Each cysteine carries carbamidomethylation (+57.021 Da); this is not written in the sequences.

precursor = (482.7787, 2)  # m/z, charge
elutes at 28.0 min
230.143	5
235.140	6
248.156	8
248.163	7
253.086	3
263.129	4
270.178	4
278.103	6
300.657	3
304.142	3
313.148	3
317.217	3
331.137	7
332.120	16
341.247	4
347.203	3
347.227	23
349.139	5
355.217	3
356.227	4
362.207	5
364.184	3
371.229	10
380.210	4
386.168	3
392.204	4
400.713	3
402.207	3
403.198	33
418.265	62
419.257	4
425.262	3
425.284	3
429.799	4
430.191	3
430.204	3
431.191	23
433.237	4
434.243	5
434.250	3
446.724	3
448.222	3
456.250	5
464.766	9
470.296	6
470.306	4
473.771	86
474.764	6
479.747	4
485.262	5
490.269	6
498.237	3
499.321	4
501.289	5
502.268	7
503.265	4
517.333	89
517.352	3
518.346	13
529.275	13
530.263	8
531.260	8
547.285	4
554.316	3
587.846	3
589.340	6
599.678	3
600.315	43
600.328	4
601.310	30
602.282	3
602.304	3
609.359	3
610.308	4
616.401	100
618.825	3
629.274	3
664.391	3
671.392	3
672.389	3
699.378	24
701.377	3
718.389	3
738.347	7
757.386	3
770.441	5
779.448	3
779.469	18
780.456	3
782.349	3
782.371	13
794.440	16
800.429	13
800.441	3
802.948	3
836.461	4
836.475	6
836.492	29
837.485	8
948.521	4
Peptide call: QGYVVAVTK (high, 99%)
Elemental formula: C44H73N11O13; Calculated monoisotopic mass: 963.5389 Da; Precursor mass error: +4.1 ppm; Bond coverage: 7 of 8; Protein: 50S ribosomal protein L15e (NEF87_002827, A0ABY6HUK7); Taxon: Candidatus Lokiarchaeum; Precursor neutral mass: 963.543 Da
Fragment annotation: 248.163 [y2], 270.178 [VVA internal], 331.137 [b3-H2O], 332.120 [b3-NH3], 347.227 [y3], 362.207 [YVV internal], 371.229 [VAVT internal], 418.265 [y4], 430.204 [b4-H2O], 431.191 [b4-NH3], 448.222 [b4], 473.771 [prec-H2O++], 499.321 [y5-H2O], 517.333 [y5], 529.275 [b5-H2O], 530.263 [b5-NH3], 547.285 [b5], 600.315 [b6-H2O], 601.310 [b6-NH3], 616.401 [y6], 699.378 [b7-H2O], 779.469 [y7], 800.429 [b8-H2O], 836.492 [y8]

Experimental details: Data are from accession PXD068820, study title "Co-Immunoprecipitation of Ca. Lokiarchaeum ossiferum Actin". organism=Candidatus Lokiarchaeum ossiferum. Sample details: material: formaldehyde-crosslinked cell lysate; treatment: anti-Lokiactin antibody pull-down; extract: immunoprecipitation, on-bead digest. The proteins underwent trypsin digestion. Spectra were acquired on timsTOF HT.